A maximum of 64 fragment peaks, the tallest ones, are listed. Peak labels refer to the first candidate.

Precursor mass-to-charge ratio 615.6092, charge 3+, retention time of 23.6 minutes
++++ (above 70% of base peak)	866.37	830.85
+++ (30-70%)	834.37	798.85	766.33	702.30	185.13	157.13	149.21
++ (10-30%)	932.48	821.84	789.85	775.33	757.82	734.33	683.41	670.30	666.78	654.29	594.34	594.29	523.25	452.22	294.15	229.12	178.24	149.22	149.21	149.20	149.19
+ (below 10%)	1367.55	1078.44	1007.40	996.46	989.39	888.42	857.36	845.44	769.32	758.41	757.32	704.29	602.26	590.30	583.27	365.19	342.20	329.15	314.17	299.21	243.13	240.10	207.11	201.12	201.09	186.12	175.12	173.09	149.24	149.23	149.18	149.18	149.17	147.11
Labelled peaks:
| m/z | ion |
|---|---|
| 147.11 | y1 |
| 294.15 | y2 |
| 365.19 | y3 |
| 452.22 | y4 |
| 523.25 | y5 |
| 654.29 | y6 |
| 769.32 | y7 |
| 602.26 | y10^2 |
| 666.78 | y11^2 |
| 702.30 | y12^2 |
| 766.33 | y13^2 |
| 830.85 | y14^2 |
| 866.37 | y15^2 |
| 185.13 | b2 |
| 314.17 | b3 |
| 590.30 | y6-CH4SO |
| 670.30 | y12-CH4SO^2 |
| 734.33 | y13-CH4SO^2 |
| 757.32 | y13-H2O^2 |
| 757.82 | y13-NH3^2 |
| 798.85 | y14-CH4SO^2 |
| 821.84 | y14-H2O^2 |
| 834.37 | y15-CH4SO^2 |
| 857.36 | y15-H2O^2 |
| 157.13 | a2 |
| 173.09 | int AE-CO |
| 201.09 | int AE |
| 329.15 | int AEQ |
Match: LAEQAERYDDMASAM[Oxidation]K - high
Mods: oxidation on M15
Calculated mass: 1843.8080 Da
Share of listed intensity explained: 64%
Bonds covered: 13 of 15
Order not shown by the fragments: R7-D9

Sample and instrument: The sample comes from Homo sapiens. Conditions of this sample: material: post mortem brain cortex. Proteins were cut into peptides with trypsin. MS instrument: Orbitrap Fusion Lumos | fragmentation: HCD.